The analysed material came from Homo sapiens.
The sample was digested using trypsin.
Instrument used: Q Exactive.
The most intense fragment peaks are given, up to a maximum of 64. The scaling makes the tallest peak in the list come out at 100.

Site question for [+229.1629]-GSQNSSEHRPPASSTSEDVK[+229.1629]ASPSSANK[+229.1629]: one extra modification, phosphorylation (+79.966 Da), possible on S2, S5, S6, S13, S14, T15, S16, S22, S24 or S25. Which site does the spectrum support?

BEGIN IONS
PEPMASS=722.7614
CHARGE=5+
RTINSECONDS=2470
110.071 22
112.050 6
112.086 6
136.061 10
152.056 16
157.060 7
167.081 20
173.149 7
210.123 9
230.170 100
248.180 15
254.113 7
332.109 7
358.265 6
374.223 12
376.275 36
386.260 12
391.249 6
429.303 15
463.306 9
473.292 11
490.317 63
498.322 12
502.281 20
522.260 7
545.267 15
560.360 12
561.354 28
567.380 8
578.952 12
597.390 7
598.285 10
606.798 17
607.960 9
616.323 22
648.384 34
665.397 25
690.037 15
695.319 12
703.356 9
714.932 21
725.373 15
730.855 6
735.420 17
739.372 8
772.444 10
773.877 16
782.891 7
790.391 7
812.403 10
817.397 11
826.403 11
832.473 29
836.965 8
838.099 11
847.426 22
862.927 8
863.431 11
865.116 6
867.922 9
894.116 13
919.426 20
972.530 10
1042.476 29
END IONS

Putting the modification on S22 matches y5+ at 735.420 and y6+ at 832.473; putting it on S24 does not. y4+ at 648.384, y5+ at 735.420 and y6+ at 832.473 can be explained by S22 but not by S25. The fragment evidence, b18+++ at 695.319, b20+++ at 847.426 and b18++ at 1042.476, agrees with S22 but not with S16. Result: site S22, [+229.1629]-GSQNSSEHRPPASSTSEDVK[+229.1629]AS[+79.9663]PSSANK[+229.1629].

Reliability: 0.99
Labelled peaks: 230.170 [tag ion]; 490.317 [y2+]; 376.275 [y1+]; 648.384 [y4+]; 1042.476 [b18++]; 832.473 [y6+]; 561.354 [y3+]; 665.397 [y9-H3PO4++]; 616.323 [b4+]; 110.071 [Imm-H]; 847.426 [b20+++]; 714.932 [y10-H3PO4++]; 919.426 [b7+]; 502.281 [b3+]; 606.798 [b9++]; 735.420 [y5+]; 773.877 [b13-H2O++]; 429.303 [int K[+229.1629]A]; 374.223 [b2+]; 695.319 [b18+++]; 817.397 [b14-H2O++]; 826.403 [b14++]; 473.292 [y2-NH3+]; 772.444 [y11-H3PO4++]; 598.285 [b9-NH3++]; 972.530 [y8-H3PO4+]; 703.356 [b5+]; 867.922 [b15-H2O++]; 739.372 [b12++]; 836.965 [y12-H3PO4++]; 790.391 [b6+]; 332.109 [int SED]; 782.891 [b13++]; 522.260 [b13+++]; 730.855 [b12-NH3++]; 112.086 [Imm-R-NH3]; 358.265 [y1-H2O+]